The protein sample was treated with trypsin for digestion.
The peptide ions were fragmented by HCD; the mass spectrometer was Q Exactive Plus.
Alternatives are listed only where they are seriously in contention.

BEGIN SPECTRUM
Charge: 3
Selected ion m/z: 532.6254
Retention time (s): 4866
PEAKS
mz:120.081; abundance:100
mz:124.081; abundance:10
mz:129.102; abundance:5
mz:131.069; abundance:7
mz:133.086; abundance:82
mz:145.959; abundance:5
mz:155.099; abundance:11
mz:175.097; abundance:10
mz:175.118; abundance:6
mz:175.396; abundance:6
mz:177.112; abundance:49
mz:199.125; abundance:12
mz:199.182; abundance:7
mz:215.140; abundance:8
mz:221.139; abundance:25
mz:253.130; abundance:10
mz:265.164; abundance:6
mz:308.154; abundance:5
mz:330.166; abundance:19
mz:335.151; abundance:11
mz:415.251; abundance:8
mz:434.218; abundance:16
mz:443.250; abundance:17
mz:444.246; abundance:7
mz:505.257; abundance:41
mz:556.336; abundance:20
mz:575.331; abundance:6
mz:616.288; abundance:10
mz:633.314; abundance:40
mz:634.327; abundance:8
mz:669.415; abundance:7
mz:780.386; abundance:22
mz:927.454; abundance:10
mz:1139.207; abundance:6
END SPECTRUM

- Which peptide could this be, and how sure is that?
  - ITDIIIFFQAVC[+57.0215]R 99%

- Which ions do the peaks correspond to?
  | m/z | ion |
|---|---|
| 120.081 | F immonium |
| 175.118 | y1+ |
| 215.140 | b2+ |
| 253.130 | y4++ |
| 330.166 | b3+ |
| 335.151 | y2+ |
| 434.218 | y3+ |
| 443.250 | b4+ |
| 505.257 | y4+ |
| 556.336 | b5+ |
| 616.288 | y5-NH3+ |
| 633.314 | y5+ |
| 669.415 | b6+ |
| 780.386 | y6+ |
| 927.454 | y7+ |

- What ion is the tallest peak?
  m/z 120.081 is identified as F immonium, representing the immonium ion of phenylalanine.